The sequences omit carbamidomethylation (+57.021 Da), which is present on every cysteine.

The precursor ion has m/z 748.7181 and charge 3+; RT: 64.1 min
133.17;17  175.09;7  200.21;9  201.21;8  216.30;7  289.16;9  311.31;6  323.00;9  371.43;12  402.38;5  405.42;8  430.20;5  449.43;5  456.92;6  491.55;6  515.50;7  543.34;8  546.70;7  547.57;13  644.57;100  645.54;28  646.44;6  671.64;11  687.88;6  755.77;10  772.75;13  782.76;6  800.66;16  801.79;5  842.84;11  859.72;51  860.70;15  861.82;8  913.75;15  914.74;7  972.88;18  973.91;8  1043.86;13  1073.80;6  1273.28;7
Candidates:
- LGDSGIQELCQALSQPGTTLR	confident
Modified residues: only the fixed ones; Calculated monoisotopic mass: 2243.1216 Da; Observed mass: 2243.132 Da
Ions assigned: 547.57 (y5) | 644.57 (y6) | 323.00 (y6++) | 772.75 (y7) | 859.72 (y8) | 972.88 (y9) | 1043.86 (y10) | 671.64 (b7) | 800.66 (b8) | 913.75 (b9) | 1073.80 (b10) | 371.43 (y3-H2O) | 782.76 (b8-H2O) | 402.38 (a5) | 515.50 (a6) | 842.84 (y15-H2O++ or y8-NH3) | 645.54 (y6 iso1) | 801.79 (b8 iso1) | 860.70 (y8 iso1) | 914.74 (b9 iso1) | 973.91 (y9 iso1)

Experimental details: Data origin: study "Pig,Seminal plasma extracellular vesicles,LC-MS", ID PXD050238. The sample material stems from Sus scrofa domesticus. Recorded for this sample: strain: Yorkshire; material: seminal plasma extracellular vesicles; extract: ultracentrifugation-isolated vesicles, urea lysis, FASP trypsin digest. Enzyme used for proteolysis: trypsin. Spectra were recorded on Orbitrap Fusion using HCD fragmentation. Fragment m/z values are accurate only to about 0.5.